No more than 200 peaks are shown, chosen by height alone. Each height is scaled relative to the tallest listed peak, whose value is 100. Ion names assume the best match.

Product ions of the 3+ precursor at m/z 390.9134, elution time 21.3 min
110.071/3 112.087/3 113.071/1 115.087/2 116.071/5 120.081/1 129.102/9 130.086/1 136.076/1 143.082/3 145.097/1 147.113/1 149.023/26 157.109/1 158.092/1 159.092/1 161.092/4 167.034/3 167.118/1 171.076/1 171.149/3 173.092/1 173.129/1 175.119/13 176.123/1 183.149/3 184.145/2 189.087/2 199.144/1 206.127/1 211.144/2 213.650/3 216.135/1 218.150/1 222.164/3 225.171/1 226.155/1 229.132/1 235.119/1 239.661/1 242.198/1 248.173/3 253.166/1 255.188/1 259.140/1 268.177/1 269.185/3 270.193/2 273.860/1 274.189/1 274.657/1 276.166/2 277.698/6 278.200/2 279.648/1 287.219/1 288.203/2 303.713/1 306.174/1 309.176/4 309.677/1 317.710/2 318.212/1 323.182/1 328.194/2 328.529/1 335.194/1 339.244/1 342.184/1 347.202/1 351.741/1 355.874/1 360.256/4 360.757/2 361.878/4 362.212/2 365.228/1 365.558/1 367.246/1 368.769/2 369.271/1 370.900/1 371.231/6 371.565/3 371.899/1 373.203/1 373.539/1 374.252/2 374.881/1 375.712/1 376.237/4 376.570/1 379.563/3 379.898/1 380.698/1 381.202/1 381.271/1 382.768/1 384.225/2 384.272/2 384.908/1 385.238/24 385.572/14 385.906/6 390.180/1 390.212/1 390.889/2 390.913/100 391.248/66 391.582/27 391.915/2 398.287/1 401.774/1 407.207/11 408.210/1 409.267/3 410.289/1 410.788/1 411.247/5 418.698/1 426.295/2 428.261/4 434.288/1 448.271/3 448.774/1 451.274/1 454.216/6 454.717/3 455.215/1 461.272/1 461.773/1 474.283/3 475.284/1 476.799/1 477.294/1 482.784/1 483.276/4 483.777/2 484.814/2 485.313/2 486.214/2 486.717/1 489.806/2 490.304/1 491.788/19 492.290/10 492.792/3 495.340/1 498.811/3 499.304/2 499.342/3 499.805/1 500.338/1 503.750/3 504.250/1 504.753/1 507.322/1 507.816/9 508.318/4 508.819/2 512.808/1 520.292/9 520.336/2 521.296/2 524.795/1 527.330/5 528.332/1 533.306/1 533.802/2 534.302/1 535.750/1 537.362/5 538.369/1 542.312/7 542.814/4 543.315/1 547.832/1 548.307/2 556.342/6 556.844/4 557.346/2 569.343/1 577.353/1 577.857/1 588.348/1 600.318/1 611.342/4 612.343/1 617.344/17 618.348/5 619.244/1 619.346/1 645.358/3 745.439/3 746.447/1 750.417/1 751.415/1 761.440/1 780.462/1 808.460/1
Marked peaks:
390.913 → prec^3+
391.248 → prec^3+ isotope
391.582 → prec^3+ 2nd isotope
385.238 → prec-NH3^3+
617.344 → y5
385.572 → prec-NH3^3+ isotope
175.119 → y1
407.207 → y3
520.292 → y4
507.816 → y8^2+
277.698 → b4^2+
385.906 → prec-NH3^3+ 2nd isotope
537.362 → b4-NH3
618.348 → y5 isotope
508.318 → y8^2+ isotope
309.176 → y5^2+
745.439 → y6
213.650 → b3^2+
409.267 → b3-NH3
498.811 → b8^2+
112.087 → immonium R-NH3
269.185 → b4-NH3^2+
426.295 → b3
391.915 → prec^3+ 3rd isotope
276.166 → y2
521.296 → y4 isotope
499.304 → y8-NH3^2+
508.819 → y8^2+ 2nd isotope
489.806 → b8-H2O^2+
317.710 → b5-NH3^2+
374.252 → b6-NH3^2+
278.200 → b4^2+ isotope
270.193 → b2
157.109 → y1-H2O
158.092 → y1-NH3
408.210 → y3 isotope
495.340 → internal-IRKP
538.369 → b4-NH3 isotope
259.140 → y2-NH3
619.346 → y5 2nd isotope
384.908 → prec-H2O^3+
309.677 → y5^2+ isotope
490.304 → b8-H2O^2+ isotope
499.805 → y8-NH3^2+ isotope
746.447 → y6 isotope
242.198 → a2
253.166 → b2-NH3
382.768 → b6^2+
342.184 → internal-PLM
451.274 → y7^2+
600.318 → y5-NH3
398.287 → internal-IRK
176.123 → y1 isotope
318.212 → b5-NH3^2+ isotope
Plausible peptides:
1) RIRKPLMTR - 0.99
Theoretical neutral mass: 1169.7179 Da
Explained intensity: 55%
Cleavages seen: 8 of 8
Protein: Flavin-containing monooxygenase 5 (FMO5, P49326)
Position in protein: 494-502
Protein's organism: Homo sapiens

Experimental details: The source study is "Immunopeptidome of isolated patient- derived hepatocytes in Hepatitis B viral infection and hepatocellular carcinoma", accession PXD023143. The analysed material came from Homo sapiens. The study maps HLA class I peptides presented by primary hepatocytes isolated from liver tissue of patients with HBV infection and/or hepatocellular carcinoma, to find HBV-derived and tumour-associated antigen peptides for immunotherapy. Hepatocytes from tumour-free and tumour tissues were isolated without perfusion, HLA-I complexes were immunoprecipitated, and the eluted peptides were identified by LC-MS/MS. Experimental condition: extract: HLA-I bound peptides (immunoprecipitation). The spectra come from peptides that were not subjected to protease digestion. Peptides were fragmented with HCD and the spectra were recorded on Orbitrap Fusion Lumos.